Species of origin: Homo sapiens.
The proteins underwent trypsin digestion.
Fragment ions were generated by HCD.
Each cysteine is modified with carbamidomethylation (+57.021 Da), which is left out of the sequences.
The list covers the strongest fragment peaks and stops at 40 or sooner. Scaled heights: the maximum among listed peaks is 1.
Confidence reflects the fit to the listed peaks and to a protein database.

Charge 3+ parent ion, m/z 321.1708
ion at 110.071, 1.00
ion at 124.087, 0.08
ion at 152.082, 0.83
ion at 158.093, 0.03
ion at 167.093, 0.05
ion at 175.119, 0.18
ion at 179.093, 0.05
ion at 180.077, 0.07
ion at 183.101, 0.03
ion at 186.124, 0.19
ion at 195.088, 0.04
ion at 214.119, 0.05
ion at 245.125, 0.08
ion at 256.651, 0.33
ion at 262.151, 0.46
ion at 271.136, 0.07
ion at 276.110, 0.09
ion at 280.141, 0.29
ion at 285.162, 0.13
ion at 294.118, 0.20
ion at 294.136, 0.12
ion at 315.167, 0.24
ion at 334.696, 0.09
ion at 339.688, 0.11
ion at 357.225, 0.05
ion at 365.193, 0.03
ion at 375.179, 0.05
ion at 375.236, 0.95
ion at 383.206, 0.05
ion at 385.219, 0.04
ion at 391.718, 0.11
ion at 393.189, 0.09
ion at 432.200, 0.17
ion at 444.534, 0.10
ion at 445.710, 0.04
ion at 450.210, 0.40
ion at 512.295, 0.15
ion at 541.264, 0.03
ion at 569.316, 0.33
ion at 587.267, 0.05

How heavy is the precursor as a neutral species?
From (m/z − 1.00728) × 3 we get 960.491 Da.

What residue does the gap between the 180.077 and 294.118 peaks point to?
The spacing of 114.041 matches asparagine (N), whose residue mass is 114.043.

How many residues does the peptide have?
Residues: 8.

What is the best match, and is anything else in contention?
(+42.01)-HNVGHLSR
Match confidence: 99%

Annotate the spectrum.
ion	m/z
immonium H	110.071
a1+	152.082
y1-NH3+	158.093
internal GH-CO	167.093
y1+	175.119
b1+	180.077
internal NV-CO	186.124
internal GH	195.088
internal NV	214.119
y2-NH3+	245.125
y4++	256.651
y2+	262.151
b2-H2O+	276.110
y5++	285.162
b2+	294.118
b5++	294.136
prec-H2O+++	315.167
y6++	334.696
y3-H2O+	357.225
a3+	365.193
b3-H2O+	375.179
y3+	375.236
y7-NH3++	383.206
y7++	391.718
b3+	393.189
b4-H2O+	432.200
b4+	450.210
y4+	512.295
y5+	569.316
b5+	587.267

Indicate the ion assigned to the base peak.
The identity of the m/z 110.071 peak is immonium H: the immonium ion of histidine.

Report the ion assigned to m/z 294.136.
The signal at m/z 294.136 is annotated b5++: the first 5 residues (HNVGH), charge 2+.

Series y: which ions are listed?
y1, y2, y3, y4, y5, y6 and y7.

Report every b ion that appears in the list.
b1, b2, b3, b4 and b5.